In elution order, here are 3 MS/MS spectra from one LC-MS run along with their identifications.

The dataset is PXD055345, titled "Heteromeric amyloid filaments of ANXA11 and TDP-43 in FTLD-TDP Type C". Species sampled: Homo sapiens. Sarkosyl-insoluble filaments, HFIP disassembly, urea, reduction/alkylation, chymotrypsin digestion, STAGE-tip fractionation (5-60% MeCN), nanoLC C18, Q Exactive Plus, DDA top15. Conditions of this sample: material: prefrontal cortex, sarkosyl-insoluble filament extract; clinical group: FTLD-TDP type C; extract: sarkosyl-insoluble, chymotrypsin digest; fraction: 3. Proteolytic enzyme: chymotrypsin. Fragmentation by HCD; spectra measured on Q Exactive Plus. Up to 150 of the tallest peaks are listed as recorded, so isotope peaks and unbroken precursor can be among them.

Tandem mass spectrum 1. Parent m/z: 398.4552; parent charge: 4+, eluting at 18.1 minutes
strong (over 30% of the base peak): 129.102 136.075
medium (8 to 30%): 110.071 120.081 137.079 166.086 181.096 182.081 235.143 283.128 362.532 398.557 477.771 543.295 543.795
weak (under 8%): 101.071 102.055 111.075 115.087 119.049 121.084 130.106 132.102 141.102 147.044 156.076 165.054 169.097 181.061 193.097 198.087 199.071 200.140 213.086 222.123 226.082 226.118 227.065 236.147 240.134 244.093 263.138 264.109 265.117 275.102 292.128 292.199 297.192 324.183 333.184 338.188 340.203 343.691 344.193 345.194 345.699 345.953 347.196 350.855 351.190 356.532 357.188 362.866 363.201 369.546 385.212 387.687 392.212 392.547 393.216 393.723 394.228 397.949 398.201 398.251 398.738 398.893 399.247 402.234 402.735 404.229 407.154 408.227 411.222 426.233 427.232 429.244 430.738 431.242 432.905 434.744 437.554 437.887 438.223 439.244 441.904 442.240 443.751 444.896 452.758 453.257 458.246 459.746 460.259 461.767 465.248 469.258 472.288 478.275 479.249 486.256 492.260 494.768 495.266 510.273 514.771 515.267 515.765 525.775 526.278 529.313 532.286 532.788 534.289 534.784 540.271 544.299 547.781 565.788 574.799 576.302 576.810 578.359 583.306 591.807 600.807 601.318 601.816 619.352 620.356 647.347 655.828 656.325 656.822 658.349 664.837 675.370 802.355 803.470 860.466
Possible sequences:
1. VYQDPQGRHVKTY: 0.99
Molecular formula: C71H107N21O21
Order taken from the database: V1-Y2, G7-R8, H9-V10
Fragment ions: {"101.07": "immonium Q", "110.07": "immonium H", "111.08": "immonium H isotope", "136.08": "immonium Y", "137.08": "immonium Y isotope", "182.08": "y1", "213.09": "internal-DP", "226.12": "internal-PQ", "235.14": "a2", "236.15": "a2 isotope", "244.09": "internal-QD", "263.14": "b2", "265.12": "y2-H2O", "283.13": "y2", "292.13": "internal-YQ", "351.19": "internal-GRH", "362.53": "y9³⁺", "362.87": "y9³⁺ isotope", "363.20": "y9³⁺ 2nd isotope", "407.15": "internal-YQD", "411.22": "y3", "430.74": "y7²⁺", "431.24": "y7²⁺ isotope", "479.25": "internal-QGRH", "486.26": "y8-NH3²⁺", "494.77": "y8²⁺", "495.27": "y8²⁺ isotope", "534.29": "y9-H2O²⁺", "534.78": "y9-NH3²⁺", "543.30": "y9²⁺", "543.80": "y9²⁺ isotope", "544.30": "y9²⁺ 2nd isotope", "576.30": "internal-PQGRH", "591.81": "y10-H2O²⁺", "600.81": "y10²⁺", "647.35": "y5", "655.83": "y11-H2O²⁺", "656.33": "y11-NH3²⁺", "656.82": "y11-NH3²⁺ isotope", "664.84": "y11²⁺", "675.37": "internal-PQGRHV", "860.47": "y7"}

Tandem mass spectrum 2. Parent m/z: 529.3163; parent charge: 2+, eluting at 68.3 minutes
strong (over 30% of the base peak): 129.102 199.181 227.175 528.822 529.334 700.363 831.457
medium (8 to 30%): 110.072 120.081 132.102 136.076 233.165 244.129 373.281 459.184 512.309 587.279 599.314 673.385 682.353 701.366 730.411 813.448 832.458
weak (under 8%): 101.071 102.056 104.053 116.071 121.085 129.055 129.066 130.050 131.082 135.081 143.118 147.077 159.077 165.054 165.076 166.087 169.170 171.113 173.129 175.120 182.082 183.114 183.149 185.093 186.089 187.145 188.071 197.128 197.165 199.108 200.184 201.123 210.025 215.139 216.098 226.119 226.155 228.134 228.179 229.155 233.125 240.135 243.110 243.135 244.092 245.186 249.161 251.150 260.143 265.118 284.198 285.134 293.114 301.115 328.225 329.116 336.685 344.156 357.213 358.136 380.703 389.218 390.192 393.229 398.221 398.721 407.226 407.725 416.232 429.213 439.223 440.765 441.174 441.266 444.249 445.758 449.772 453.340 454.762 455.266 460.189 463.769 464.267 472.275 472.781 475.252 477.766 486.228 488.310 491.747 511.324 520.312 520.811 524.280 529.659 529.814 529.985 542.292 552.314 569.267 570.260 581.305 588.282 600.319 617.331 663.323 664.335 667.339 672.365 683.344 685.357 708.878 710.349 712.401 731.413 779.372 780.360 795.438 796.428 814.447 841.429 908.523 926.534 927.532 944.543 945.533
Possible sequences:
1. LLTGGQDKLL: 0.99
Molecular formula: C47H84N12O15
Order taken from the database: G5-Q6
Fragment ions: {"101.07": "immonium Q", "131.08": "internal-TG-CO", "132.10": "y1", "159.08": "internal-TG", "186.09": "internal-GQ", "187.15": "internal-LT-CO", "197.13": "internal-LT-H2O", "199.18": "a2", "200.18": "a2 isotope", "215.14": "internal-LT", "216.10": "internal-TGG", "227.18": "b2", "228.18": "b2 isotope", "243.11": "internal-GGQ", "244.09": "internal-QD", "244.13": "internal-DK", "245.19": "y2", "301.12": "internal-GQD", "328.23": "b3", "344.16": "internal-TGGQ", "357.21": "internal-DKL", "358.14": "internal-GGQD", "373.28": "y3", "398.22": "b8-H2O²⁺", "398.72": "b8-H2O²⁺ isotope", "407.23": "b8²⁺", "416.23": "y8²⁺", "429.21": "internal-GQDK", "454.76": "b9-H2O²⁺", "455.27": "b9-H2O²⁺ isotope", "463.77": "b9²⁺", "464.27": "b9²⁺ isotope", "488.31": "y4", "520.31": "parent-H2O²⁺", "520.81": "parent-H2O²⁺ isotope", "552.31": "b6-H2O", "667.34": "b7-H2O", "673.39": "y6", "685.36": "b7", "712.40": "y7-H2O", "730.41": "y7", "731.41": "y7 isotope", "795.44": "b8-H2O", "796.43": "b8-NH3", "813.45": "b8", "814.45": "b8 isotope", "831.46": "y8", "832.46": "y8 isotope", "908.52": "b9-H2O", "926.53": "b9", "927.53": "b9 isotope", "944.54": "y9"}

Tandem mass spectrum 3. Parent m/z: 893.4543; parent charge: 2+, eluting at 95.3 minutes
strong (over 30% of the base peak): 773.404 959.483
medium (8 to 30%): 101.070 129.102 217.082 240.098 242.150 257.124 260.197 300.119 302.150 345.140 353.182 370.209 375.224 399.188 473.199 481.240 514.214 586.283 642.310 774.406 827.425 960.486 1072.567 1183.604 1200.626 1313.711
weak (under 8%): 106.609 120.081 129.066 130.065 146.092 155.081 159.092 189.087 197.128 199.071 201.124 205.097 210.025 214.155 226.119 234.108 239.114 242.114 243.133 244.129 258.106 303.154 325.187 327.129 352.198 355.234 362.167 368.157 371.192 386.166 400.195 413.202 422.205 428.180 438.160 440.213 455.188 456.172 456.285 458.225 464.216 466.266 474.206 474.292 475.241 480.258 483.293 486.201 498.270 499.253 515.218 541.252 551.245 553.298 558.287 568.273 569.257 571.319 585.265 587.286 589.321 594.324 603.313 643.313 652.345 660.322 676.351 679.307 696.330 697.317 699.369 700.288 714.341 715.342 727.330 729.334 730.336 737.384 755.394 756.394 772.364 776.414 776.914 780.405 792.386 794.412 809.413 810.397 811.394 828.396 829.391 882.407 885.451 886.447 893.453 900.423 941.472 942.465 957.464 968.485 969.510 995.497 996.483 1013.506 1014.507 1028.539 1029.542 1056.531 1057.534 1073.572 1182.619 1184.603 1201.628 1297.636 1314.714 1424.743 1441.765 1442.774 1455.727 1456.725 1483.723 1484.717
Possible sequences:
1. SEQQLQLWPSDVDKL: 0.99
Molecular formula: C79H124N20O27
Order taken from the database: S1-E2, K14-L15
Fragment ions: {"101.07": "immonium Q", "159.09": "immonium W", "189.09": "a2", "199.07": "b2-H2O", "214.16": "internal-QL-CO", "217.08": "b2", "240.10": "internal-EQ-H2O", "242.15": "internal-QL", "244.13": "internal-DK", "257.12": "internal-QQ", "258.11": "internal-EQ", "260.20": "y2", "300.12": "internal-PSD", "327.13": "b3-H2O", "345.14": "b3", "355.23": "internal-LQL", "368.16": "internal-EQQ-H2O", "370.21": "internal-QQL", "375.22": "y3", "386.17": "internal-EQQ", "399.19": "internal-PSDV", "400.20": "internal-PSDV isotope", "455.19": "b4-H2O", "456.17": "b4-NH3", "456.29": "y4-H2O", "458.23": "internal-DVDK", "473.20": "b4", "474.21": "b4 isotope", "474.29": "y4", "483.29": "internal-QLQL", "486.20": "internal-WPSD", "498.27": "internal-QQLQ", "499.25": "internal-EQQL", "514.21": "internal-PSDVD", "515.22": "internal-PSDVD isotope", "558.29": "a5", "568.27": "b5-H2O", "569.26": "b5-NH3", "586.28": "b5", "587.29": "b5 isotope", "589.32": "y5", "642.31": "internal-PSDVDK", "643.31": "internal-PSDVDK isotope", "676.35": "y6", "696.33": "b6-H2O", "697.32": "b6-NH3", "714.34": "b6", "715.34": "b6 isotope", "755.39": "y7-H2O", "756.39": "y7-H2O isotope", "773.40": "y7", "774.41": "y7 isotope", "776.41": "y13-H2O²⁺", "776.91": "y13-H2O²⁺ isotope", "809.41": "b7-H2O", "810.40": "b7-NH3", "811.39": "b7-NH3 isotope", "827.43": "b7", "893.45": "parent²⁺", "941.47": "y8-H2O", "959.48": "y8", "960.49": "y8 isotope", "995.50": "b8-H2O", "996.48": "b8-NH3", "1013.51": "b8", "1014.51": "b8 isotope", "1072.57": "y9", "1073.57": "y9 isotope", "1182.62": "y10-H2O", "1183.60": "y10-NH3", "1184.60": "y10-NH3 isotope", "1200.63": "y10", "1201.63": "y10 isotope", "1313.71": "y11", "1314.71": "y11 isotope", "1424.74": "y12-NH3", "1441.77": "y12", "1442.77": "y12 isotope"}